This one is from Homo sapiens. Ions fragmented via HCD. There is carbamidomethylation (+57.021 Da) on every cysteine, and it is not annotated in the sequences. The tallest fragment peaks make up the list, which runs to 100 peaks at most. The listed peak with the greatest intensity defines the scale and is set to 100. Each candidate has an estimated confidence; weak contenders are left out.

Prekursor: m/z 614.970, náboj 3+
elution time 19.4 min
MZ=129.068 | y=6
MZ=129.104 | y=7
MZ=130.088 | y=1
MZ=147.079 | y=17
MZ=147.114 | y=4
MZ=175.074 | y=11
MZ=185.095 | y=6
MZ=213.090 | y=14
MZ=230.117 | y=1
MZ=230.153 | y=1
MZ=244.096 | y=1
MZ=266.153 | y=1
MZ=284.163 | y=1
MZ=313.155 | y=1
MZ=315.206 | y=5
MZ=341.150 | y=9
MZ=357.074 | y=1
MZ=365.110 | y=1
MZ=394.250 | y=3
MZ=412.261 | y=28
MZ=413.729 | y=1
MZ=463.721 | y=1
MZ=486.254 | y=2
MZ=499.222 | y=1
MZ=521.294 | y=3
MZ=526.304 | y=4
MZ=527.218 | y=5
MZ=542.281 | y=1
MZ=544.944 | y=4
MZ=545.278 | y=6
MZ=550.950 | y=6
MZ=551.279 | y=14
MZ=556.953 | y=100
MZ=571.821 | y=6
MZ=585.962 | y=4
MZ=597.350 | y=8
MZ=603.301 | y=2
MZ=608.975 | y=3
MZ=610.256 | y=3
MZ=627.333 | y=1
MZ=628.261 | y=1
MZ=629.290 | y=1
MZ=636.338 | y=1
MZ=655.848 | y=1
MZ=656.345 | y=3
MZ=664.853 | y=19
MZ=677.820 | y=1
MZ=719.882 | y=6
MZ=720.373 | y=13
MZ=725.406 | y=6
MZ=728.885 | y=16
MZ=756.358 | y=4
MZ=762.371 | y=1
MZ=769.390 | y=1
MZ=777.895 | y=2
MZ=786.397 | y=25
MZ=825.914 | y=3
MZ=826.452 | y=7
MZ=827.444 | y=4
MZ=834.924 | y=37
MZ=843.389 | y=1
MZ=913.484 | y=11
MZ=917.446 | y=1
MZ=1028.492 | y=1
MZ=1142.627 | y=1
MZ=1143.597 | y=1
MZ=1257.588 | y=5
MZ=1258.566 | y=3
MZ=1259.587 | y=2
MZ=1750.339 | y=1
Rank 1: SSPDQGETKSTQANPPAK
Reliability: secure, 99%
Mods: none
Chemical formula: C75H123N23O31
Theoretical neutral mass: 1841.8755 Da
Share of listed intensity explained: 81%
Bonds covered: 15 of 17
Organism: Homo sapiens
Order not fixed by the main ion series: Q12-A13, P16-A17
Peaks accounted for: 147.114: y1; 315.206: y3; 412.261: y4; 526.304: y5; 725.406: y7; 826.452: y8; 413.729: y8^2+; 913.484: y9; 521.294: y10^2+; 1142.627: y11; 571.821: y11^2+; 636.338: y12^2+; 664.853: y13^2+; 728.885: y14^2+; 786.397: y15^2+; 834.924: y16^2+; 556.953: y16^3+; 585.962: y17^3+; 175.074: b2; 129.104: y1-H2O; 130.088: y1-NH3; 394.250: y4-H2O; 627.333: y12-H2O^2+; 655.848: y13-H2O^2+; 656.345: y13-NH3^2+; 719.882: y14-H2O^2+; 720.373: y14-NH3^2+; 825.914: y16-H2O^2+; 147.079: a2; 608.975: prec-H2O^3+; 185.095: int. SP; 213.090: int. PD; 230.117: int. TQ; 230.153: int. TK; 244.096: int. DQ; 266.153: int. PPA; 341.150: int. PDQ; 527.218: int. PDQGE; 628.261: int. PDQGET